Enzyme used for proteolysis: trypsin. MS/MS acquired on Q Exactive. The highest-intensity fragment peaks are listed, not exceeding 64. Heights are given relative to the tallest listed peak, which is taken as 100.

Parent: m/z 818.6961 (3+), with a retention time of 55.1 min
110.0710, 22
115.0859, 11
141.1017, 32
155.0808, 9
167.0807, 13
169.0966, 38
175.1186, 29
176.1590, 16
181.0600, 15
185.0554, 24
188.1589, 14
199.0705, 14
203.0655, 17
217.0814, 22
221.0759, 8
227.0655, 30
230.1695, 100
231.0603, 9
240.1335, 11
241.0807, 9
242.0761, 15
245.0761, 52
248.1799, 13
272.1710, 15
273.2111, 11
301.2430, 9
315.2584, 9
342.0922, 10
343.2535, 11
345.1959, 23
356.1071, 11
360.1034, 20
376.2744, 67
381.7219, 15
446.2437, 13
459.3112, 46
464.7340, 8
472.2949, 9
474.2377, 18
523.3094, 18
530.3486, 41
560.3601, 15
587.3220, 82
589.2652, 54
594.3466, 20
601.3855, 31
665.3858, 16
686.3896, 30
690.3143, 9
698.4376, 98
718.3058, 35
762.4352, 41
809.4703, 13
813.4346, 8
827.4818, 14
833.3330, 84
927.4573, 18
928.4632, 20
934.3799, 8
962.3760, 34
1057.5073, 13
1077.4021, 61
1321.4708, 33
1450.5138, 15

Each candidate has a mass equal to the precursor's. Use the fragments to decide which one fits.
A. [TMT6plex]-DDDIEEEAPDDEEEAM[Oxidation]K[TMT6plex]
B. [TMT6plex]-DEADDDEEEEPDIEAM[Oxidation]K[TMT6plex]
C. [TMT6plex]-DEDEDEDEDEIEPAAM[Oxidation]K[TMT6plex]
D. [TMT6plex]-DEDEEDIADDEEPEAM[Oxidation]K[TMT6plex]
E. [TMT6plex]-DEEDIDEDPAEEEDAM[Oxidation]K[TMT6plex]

C, [TMT6plex]-DEDEDEDEDEIEPAAM[Oxidation]K[TMT6plex]. The number of matched b and y ions is 5 for A, 5 for B, 16 for C, 9 for D and 7 for E.

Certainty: 99%
Interpreted peaks: intact tag 230.1695, y5-CH4SO 698.4376, b5 833.3330, y1 376.2744, b7 1077.4021, b3 589.2652, y2-CH4SO 459.3112, y5 762.4352, y3-CH4SO 530.3486, b4 718.3058, b6 962.3760, b9 1321.4708, y4-CH4SO 601.3855, b1 345.1959, int DED 360.1034, y3 594.3466, y2 523.3094, b2 474.2377, y4 665.3858, y5++ 381.7219, b10 1450.5138, y6-CH4SO 827.4818, y6++ 446.2437, int PAA 240.1335, int DED-H2O 342.0922, a4 690.3143, a6 934.3799